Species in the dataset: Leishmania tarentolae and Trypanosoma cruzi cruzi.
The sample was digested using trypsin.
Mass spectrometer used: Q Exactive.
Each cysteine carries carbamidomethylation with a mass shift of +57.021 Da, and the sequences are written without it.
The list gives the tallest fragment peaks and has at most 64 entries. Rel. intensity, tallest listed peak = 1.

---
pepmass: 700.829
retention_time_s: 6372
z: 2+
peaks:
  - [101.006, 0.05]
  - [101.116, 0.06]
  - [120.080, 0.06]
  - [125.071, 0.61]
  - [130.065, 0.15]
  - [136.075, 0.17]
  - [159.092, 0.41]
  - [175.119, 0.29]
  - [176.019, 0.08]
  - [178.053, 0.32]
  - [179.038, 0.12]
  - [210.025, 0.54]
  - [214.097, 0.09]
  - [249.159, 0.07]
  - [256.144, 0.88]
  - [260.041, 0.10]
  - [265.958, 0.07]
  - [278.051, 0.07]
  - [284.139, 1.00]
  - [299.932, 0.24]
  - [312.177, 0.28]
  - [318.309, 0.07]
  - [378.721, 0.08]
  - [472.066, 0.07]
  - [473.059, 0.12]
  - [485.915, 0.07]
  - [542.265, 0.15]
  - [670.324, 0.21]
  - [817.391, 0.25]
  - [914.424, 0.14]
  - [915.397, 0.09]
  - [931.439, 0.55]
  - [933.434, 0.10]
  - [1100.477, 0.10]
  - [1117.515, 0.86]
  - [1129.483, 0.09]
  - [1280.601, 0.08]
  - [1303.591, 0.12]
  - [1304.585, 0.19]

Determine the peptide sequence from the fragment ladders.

Neutral precursor mass: 1399.643 Da, from m/z 700.829 at charge 2+.

In the y series, reading runs from the C-terminus and begins at water plus a proton (19.018):
y1 175.119: +156.101 = R
y2 312.177: +137.058 = H
y4 542.265: +230.088 = a gap that fits E + T (order open)
y5 670.324: +128.059 = Q
y6 817.391: +147.067 = F
y7 931.439: +114.048 = N
y8 1117.515: +186.076 = W
y9 1303.591: +186.076 = W
Subtract the last y ion from the whole peptide (MH+): 97.06 = P

Sequence with mass gaps: PWWNFQ(230.088 Da)HR.

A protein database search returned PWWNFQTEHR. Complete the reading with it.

230.088 Da is TE, whose residues add up to 230.090.
Calculated mass 1399.642 Da; observed 1399.643 Da.

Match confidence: very strong
Matched peaks:
- y1 +R, 175.12
- y2 +H, 312.18
- y4 +TE, 542.27
- y5 +Q, 670.32
- y6 +F, 817.39
- y7 +N, 931.44
- y8 +W, 1117.52
- y9 +W, 1303.59
- b2 +PW, 284.14
- y8-NH3, 1100.48
- a2, 256.14
- immonium F, 120.08
- immonium W, 159.09